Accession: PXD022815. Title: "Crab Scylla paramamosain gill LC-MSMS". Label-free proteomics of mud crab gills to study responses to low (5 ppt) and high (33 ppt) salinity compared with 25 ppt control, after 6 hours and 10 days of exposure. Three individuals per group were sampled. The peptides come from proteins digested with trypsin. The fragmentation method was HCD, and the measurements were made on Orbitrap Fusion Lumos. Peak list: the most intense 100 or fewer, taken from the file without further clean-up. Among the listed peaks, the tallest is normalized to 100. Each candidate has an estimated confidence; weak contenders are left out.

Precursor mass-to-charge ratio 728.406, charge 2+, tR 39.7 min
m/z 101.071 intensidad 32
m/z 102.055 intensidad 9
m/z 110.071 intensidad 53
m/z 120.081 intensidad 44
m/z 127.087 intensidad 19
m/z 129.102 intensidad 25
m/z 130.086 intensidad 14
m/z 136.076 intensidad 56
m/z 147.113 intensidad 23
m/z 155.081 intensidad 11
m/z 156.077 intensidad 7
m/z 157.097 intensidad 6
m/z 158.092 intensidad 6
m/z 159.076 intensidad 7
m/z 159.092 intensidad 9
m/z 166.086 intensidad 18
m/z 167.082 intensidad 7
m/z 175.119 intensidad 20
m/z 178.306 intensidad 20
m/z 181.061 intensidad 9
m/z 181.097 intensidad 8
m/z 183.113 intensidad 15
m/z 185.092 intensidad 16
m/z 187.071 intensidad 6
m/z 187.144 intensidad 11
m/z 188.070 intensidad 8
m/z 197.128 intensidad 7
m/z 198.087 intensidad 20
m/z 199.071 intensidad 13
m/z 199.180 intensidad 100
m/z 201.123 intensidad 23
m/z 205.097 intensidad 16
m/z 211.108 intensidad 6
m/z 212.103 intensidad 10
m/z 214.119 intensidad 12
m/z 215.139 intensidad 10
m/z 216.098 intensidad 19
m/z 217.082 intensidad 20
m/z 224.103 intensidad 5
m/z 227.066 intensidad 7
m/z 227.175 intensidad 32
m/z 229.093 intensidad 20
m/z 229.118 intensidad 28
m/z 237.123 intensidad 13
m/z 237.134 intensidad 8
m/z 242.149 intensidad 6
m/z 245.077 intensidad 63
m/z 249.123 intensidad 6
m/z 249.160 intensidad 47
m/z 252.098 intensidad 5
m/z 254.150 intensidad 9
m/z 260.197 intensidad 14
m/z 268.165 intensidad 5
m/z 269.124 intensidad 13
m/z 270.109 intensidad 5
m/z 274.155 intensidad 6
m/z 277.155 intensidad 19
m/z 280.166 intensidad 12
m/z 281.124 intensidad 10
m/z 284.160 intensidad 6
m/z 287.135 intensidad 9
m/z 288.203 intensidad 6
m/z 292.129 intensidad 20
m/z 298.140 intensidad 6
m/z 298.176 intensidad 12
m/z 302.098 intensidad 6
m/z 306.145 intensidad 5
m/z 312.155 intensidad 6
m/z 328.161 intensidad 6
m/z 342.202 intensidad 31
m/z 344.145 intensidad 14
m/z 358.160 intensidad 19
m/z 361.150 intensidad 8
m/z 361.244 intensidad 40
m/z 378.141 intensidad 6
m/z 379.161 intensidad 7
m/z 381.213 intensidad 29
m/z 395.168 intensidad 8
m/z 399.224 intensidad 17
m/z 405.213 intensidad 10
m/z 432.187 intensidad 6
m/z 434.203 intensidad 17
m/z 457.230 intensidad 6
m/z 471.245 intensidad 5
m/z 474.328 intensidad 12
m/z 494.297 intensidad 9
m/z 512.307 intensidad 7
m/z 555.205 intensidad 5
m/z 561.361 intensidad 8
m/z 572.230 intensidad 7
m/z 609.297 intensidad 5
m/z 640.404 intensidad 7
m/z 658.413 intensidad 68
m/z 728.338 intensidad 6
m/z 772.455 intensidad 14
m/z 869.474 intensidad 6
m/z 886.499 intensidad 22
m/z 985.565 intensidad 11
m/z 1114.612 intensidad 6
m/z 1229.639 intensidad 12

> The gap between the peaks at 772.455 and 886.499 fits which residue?
Observed difference: 114.044. Matching residue: asparagine (N). Residue mass: 114.043.

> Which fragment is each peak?
m/z 199.180: a2
m/z 658.413: y6
m/z 361.244: y3
m/z 227.175: b2
m/z 342.202: b3
m/z 129.102: y1-H2O
m/z 147.113: y1
m/z 886.499: y8
m/z 358.160: LDE internal
m/z 399.224: PSIT internal
m/z 130.086: y1-NH3
m/z 260.197: y2
m/z 344.145: DEV internal
m/z 772.455: y7
m/z 280.166: PSI-H2O internal
m/z 298.176: PSI internal
m/z 1229.639: y11
m/z 474.328: y4
m/z 985.565: y9
m/z 102.055: immonium E
m/z 561.361: y5
m/z 640.404: y6-H2O
m/z 512.307: PSITL internal
m/z 869.474: y8-NH3
m/z 1114.612: y10
m/z 457.230: LDEV internal
m/z 328.161: VNN internal
m/z 471.245: b4

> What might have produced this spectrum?
LLDEVNNPSITLK [0.99]

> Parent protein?
Cytochrome c oxidase subunit 2 (COX2, C1KGZ2), residues 86 to 98.